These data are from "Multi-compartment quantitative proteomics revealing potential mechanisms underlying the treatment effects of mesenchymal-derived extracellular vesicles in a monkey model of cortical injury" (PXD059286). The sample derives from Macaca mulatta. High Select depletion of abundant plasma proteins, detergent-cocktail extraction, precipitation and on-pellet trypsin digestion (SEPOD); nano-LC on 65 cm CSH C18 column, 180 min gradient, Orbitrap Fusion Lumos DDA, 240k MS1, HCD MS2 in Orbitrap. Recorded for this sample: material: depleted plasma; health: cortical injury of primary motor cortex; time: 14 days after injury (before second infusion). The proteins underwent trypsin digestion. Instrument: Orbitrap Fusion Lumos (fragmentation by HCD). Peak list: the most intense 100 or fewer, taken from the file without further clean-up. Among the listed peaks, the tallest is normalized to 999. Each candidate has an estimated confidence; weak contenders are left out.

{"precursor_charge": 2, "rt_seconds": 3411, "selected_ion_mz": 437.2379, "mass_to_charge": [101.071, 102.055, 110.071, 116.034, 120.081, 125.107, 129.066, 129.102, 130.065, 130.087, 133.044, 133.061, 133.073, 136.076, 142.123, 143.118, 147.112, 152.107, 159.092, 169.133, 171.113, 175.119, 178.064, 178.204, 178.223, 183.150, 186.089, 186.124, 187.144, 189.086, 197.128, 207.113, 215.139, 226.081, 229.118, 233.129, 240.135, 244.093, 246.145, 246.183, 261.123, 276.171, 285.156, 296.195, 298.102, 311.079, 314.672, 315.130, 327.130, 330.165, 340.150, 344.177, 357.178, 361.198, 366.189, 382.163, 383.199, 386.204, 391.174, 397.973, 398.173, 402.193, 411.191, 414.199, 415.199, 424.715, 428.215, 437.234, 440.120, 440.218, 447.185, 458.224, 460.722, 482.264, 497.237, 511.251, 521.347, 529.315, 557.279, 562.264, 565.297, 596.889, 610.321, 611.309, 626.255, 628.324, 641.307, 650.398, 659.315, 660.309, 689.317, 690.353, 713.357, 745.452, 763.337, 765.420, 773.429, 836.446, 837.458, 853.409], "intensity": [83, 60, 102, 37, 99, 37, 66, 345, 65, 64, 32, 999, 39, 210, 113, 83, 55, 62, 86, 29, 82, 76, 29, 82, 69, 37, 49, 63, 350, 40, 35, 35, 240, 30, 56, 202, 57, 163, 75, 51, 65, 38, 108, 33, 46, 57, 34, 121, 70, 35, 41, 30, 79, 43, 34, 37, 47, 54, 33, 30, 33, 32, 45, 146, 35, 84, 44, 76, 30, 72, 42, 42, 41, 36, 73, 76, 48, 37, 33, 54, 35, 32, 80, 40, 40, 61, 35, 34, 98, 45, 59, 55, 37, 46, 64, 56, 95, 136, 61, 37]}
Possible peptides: {"VANEITLN": 0.95}
Formula: C37H64N10O14 | Mass error: +1.0 ppm | Matched intensity: 29% | Bond coverage: 5 of 7 | Taxon: Macaca mulatta | Measured neutral mass: 872.461 Da
Assigned peaks:
  133.061 y1+
  246.145 y2+
  171.113 b2+
  285.156 b3+
  414.199 b4+
  628.324 b6+
  116.034 y1-NH3+
  229.118 y2-NH3+
  330.165 y3-NH3+
  610.321 b6-H2O+
  611.309 b6-NH3+
  143.118 a2+
  386.204 a4+
  315.130 ANE internal
  357.178 NEI internal
  428.215 ANEI internal
  458.224 NEIT internal
  102.055 imm(E)
  415.199 b4+ isotope